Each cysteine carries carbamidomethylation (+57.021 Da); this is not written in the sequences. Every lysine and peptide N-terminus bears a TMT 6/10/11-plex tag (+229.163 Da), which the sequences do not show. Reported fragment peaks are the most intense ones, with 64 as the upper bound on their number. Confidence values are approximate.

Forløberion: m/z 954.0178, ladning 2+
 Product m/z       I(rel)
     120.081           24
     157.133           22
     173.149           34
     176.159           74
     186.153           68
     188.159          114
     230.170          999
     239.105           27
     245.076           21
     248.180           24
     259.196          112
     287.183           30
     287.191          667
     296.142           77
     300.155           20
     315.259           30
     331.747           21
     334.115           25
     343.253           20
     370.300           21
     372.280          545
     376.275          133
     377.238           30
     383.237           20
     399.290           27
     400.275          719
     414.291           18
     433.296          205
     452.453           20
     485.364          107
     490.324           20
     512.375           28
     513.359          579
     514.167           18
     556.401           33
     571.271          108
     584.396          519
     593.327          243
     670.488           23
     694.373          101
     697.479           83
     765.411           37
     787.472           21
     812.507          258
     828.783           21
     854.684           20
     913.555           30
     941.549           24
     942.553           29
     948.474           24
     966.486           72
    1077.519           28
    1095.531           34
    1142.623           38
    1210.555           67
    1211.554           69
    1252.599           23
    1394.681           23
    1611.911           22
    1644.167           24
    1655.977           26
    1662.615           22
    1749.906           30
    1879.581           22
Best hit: GILAIDESNATCGK (confident, 99%)
Modifications: only the fixed ones
Molecular formula: C75[13C]8H141N19[15N]2O27S
Calculated monoisotopic mass: 1906.0236 Da
Error: -1.3 ppm
Share of listed intensity explained: 83%
Bonds covered: 12 of 13
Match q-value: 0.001
Precursor neutral mass: 1906.021 Da
Assigned peaks: 230.170: tag ion, 245.076: internal-DE, 259.196: a1, 287.191: b1, 300.155: internal-AID, 372.280: a2, 376.275: y1, 400.275: b2, 433.296: y2, 485.364: a3, 513.359: b3, 556.401: a4, 584.396: b4, 593.327: y3, 694.373: y4, 697.479: b5, 765.411: y5, 812.507: b6, 913.555: a7, 941.549: b7, 948.474: y7-H2O, 966.486: y7, 1077.519: y8-H2O, 1095.531: y8, 1142.623: b9, 1210.555: y9, 1211.554: y9 isotope, 1394.681: y11

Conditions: Digestion: trypsin. Instrument = Q Exactive; fragmentation = HCD.